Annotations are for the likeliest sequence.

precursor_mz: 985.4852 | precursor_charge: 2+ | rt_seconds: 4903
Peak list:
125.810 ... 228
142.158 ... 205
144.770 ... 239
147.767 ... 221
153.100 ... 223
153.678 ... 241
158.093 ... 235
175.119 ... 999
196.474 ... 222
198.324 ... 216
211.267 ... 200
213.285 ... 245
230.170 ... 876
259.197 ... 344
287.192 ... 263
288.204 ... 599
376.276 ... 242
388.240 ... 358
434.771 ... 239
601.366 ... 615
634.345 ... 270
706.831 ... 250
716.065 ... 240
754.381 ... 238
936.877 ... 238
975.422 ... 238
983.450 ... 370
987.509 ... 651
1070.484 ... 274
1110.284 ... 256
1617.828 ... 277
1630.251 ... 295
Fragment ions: y1 +R 175.119, y2 +I 288.204, y5 +IAE 601.366, y9 987.509, b1 +[TMT6plex]-G 287.192, b2 +T 388.240, b7 983.450, b8 +S 1070.484, y1-NH3 158.093, b4-H2O 634.345, a1 259.197, cleaved tag 230.170
Proposed peptides:
* [TMT6plex]-GTYTTDDSPSDIAEIR	fairly high
Mods: a TMT 6/10/11-plex tag on the N-terminus
Chemical formula: C80[13C]4H133N20[15N]O33
Error: +4.0 ppm
Bond coverage: 7 of 15
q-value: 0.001
Source protein: E3 ubiquitin-protein ligase MYCBP2 (Mycbp2, Q7TPH6)
Residues: 1798-1813
Observed mass: 1968.956 Da
Order taken from the database: Y3-D7, P9-D11, I12-E14

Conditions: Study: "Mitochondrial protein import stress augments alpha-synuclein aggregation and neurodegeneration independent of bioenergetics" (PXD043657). Biological source: Mus musculus. Experimental condition: material: spinal cord, Triton X-100 insoluble fraction; extract: 0.5% Triton X-100 insoluble fraction. Peptides were produced with trypsin as the protease. Instrument of acquisition: Orbitrap Fusion Lumos.